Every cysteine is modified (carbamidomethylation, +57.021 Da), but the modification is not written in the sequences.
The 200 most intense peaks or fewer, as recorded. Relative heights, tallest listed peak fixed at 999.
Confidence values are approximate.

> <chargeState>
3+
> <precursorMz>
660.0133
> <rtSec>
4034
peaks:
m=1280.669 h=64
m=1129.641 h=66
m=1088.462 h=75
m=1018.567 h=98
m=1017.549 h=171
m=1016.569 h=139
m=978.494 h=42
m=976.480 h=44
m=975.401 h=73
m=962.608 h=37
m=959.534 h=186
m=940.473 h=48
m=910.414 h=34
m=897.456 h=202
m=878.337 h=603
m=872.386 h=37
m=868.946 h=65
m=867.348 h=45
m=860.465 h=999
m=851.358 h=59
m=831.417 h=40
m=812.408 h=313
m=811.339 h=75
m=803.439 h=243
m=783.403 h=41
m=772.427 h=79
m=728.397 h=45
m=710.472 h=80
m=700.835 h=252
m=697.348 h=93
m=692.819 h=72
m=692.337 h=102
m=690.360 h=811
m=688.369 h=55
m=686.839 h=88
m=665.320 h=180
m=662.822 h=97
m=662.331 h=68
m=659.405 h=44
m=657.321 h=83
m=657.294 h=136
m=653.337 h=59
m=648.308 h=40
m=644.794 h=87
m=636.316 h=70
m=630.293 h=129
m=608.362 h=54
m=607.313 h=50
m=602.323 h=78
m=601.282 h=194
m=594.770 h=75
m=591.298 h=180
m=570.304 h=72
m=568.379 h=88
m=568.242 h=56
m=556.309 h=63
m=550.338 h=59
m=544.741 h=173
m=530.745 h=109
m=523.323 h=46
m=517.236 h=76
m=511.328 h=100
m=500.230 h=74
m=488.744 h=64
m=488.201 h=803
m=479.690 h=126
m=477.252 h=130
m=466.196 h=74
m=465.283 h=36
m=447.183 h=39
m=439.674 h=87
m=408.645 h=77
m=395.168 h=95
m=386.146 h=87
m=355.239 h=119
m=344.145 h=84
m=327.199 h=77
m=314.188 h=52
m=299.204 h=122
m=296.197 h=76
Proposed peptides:
  ALGIDDIVGFDFIDKPSR: 90%
Chemical formula: C90H140N22O28
Monoisotopic mass: 1977.0207 Da
Error: -1.3 ppm
Matched intensity: 11%
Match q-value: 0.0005
Order not shown by the fragments: A1-L2, D5-I7, G9-I13, D14-R18
Fragment annotation: b4 = 355.239, y10++ = 591.298, y5 = 602.323, y12-H2O++ = 688.369, y14++ = 812.408, y15++ = 868.946, y16++ = 897.456, y11 = 1280.669

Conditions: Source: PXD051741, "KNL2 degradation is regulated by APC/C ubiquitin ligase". The sample originates from Arabidopsis thaliana. Sample conditions: extract: IgG bead affinity purification, in-gel tryptic digest. Digest: trypsin. Acquisition was done on maXis.